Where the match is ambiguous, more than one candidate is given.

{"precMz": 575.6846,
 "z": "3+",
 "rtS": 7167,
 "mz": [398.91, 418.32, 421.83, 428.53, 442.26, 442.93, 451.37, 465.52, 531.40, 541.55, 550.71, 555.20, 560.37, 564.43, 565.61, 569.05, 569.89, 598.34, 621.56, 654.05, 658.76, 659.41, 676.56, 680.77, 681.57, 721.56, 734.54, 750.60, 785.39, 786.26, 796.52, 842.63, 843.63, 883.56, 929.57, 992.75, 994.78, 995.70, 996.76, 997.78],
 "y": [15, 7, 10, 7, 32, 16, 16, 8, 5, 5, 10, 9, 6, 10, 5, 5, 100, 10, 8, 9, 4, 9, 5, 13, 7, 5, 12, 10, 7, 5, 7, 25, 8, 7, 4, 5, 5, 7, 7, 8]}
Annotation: b4++ (398.91); y4++ (421.83); b5++ (442.26); y1 (451.37); y5++ (465.52); b7++ (564.43); parent-H2O+++ (569.89); y2 (598.34); b3 (659.41); b4 (796.52); y4 (842.63); y4 M+1 (843.63); b5 (883.56); y5 (929.57)
Rank 1: [+304.2071]-QLLHSPFFK[+304.2071]
Probability correct: 95%
Next best: -
Molecular formula: C71[13C]14H131N15[15N]4O18
Intensity explained: 58%
Backbone bonds with an ion: 5 of 8
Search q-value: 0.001
From protein: E3 ubiquitin-protein ligase HERC2 (HERC2, O95714)
Residues: 3840-3848
Taxon: Homo sapiens
Neutral mass: 1724.032 Da

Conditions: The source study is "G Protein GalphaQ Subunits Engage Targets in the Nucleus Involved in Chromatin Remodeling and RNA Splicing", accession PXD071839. Species sampled: Homo sapiens. Conditions of this sample: strain: HEK293A; material: cells; extract: streptavidin pulldown of biotinylated proteins; multiplexed conditions: Galphaq(Q209L)-TurboID, Galphaq(wild type)-TurboID, TurboID-CaaX control. Digested with trypsin. Acquired on Orbitrap Fusion with CID. The fragment scans are low resolution (about ±0.5 m/z).